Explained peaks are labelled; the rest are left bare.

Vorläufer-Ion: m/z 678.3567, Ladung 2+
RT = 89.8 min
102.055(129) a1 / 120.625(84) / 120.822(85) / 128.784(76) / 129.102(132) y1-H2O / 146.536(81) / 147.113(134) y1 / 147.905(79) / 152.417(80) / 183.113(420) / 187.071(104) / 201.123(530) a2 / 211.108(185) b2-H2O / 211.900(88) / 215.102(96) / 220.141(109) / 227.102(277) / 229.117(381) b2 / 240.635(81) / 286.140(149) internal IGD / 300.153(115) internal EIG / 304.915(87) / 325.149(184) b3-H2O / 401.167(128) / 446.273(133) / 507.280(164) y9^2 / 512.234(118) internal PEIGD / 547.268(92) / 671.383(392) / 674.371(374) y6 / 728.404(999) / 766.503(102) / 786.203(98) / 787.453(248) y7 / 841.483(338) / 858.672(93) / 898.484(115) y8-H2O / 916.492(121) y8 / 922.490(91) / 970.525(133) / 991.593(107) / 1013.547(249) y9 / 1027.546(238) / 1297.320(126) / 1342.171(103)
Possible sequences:
1) EVNPEIGDILEK (prob. 99%)
Modifications: none
Formula: C59H98N14O22
Mass error: +0.6 ppm
Intensity explained: 40%
Bonds covered: 6 of 11
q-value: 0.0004
From protein: Trifunctional enzyme subunit alpha, mitochondrial (HADHA, A0A671Z208)
Location: 647-658
Order not shown by the fragments: E1-V2, G7-E11
Further peaks fit a co-eluting peptide: IDVGEIGPQALSR, 2+, precursor 677.87. Ions: y4 446.273, y6 671.383, y7 728.404, y8 841.483, y9 970.525, y10 1027.546

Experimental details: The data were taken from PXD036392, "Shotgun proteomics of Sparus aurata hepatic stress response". The sample originates from Sparus aurata. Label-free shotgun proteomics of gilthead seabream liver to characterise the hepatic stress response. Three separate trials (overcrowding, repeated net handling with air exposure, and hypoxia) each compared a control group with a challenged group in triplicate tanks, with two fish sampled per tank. Conditions of this sample: material: liver; trial: net handling; time: 45 days. The peptides result from digestion with trypsin. These spectra were measured on Q Exactive.